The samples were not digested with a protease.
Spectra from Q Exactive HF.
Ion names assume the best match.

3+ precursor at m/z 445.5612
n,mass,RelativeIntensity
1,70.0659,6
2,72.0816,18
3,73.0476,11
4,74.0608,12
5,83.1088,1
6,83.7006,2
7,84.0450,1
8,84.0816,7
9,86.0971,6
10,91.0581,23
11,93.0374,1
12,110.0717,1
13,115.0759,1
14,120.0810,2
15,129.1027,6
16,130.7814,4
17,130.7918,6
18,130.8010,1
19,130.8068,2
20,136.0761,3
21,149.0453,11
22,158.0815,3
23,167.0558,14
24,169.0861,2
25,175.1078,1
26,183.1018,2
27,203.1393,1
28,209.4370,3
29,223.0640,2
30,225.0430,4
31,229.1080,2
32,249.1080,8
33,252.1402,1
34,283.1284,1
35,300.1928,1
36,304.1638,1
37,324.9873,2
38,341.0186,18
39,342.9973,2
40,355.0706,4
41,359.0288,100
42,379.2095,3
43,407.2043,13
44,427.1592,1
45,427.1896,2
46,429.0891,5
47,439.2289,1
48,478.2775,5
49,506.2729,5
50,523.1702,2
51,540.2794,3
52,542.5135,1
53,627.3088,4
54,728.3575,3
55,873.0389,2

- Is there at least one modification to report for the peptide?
  No modification to report.

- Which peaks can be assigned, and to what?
  283.1284 y2; 439.2289 y3; 540.2794 y4; 627.3088 y5; 728.3575 y6; 407.2043 b3; 506.2729 b4; 304.1638 b5^2; 379.2095 a3; 478.2775 a4; 72.0816 immonium V; 74.0608 immonium T; 136.0761 immonium Y

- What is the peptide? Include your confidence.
  RSYVTTSTRTY
Reliability: 99%

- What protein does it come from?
  Vimentin (VIM, P08670), residues 28 to 38.

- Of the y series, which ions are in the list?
  y2, y3, y4, y5 and y6.

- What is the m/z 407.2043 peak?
  m/z 407.2043 is due to b3, that is, the first 3 residues (RSY), charge 1+.